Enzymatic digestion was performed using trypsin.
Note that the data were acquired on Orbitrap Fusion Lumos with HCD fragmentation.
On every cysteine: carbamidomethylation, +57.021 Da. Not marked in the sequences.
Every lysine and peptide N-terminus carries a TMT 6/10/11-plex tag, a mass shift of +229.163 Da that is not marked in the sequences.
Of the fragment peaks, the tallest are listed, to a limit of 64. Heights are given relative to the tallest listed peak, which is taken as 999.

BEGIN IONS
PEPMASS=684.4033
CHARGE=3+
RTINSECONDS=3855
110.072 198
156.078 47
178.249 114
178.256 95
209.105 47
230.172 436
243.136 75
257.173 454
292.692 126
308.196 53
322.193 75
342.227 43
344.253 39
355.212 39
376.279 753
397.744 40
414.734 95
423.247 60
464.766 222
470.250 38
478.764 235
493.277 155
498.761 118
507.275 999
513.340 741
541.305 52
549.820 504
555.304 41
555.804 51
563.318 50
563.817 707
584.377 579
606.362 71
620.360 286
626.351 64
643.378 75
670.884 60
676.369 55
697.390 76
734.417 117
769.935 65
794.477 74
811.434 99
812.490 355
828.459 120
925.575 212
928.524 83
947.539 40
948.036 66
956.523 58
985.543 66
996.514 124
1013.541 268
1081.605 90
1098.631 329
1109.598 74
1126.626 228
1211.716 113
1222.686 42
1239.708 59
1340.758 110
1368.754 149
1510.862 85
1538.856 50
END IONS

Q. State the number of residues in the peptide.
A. Residue count: 14.

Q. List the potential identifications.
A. RQEANQGLIEVAHK, probability 0.99

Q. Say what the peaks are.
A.
mz,ion
110.07,H immonium
209.11,int AH
230.17,cleaved tag
243.14,int IE
257.17,y_2 2+
292.69,y_3 2+
322.19,b_3 2+
342.23,y_4 2+
376.28,y_1
397.74,y_5-H2O 2+
414.73,b_5 2+
470.25,b_6-NH3 2+
478.76,b_6 2+
498.76,b_7-NH3 2+
507.28,b_7 2+
513.34,y_2
555.30,b_8-NH3 2+
555.80,b_8-NH3 2+ M+1
563.82,b_8 2+
584.38,y_3
620.36,b_9 2+
626.35,b_3-NH3
643.38,b_3
676.37,b_10-NH3 2+
697.39,b_4-NH3
734.42,b_11 2+
769.94,b_12 2+
794.48,y_5-H2O
811.43,b_5-NH3
812.49,y_5
828.46,b_5
925.58,y_6
928.52,a_6
956.52,b_6
985.54,a_7
996.51,b_7-NH3
1013.54,b_7
1098.63,a_8
1109.60,b_8-NH3
1126.63,b_8
1211.72,a_9
1222.69,b_9-NH3
1239.71,b_9
1340.76,a_10
1368.75,b_10
1510.86,a_12
1538.86,b_12

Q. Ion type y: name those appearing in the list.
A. y1, y2, y3, y4, y5 and y6.

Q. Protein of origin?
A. Cobalamin (Vitamin B12) biosynthesis CbiX protein (Dhaf_1302, B8G240), residues 14 to 27.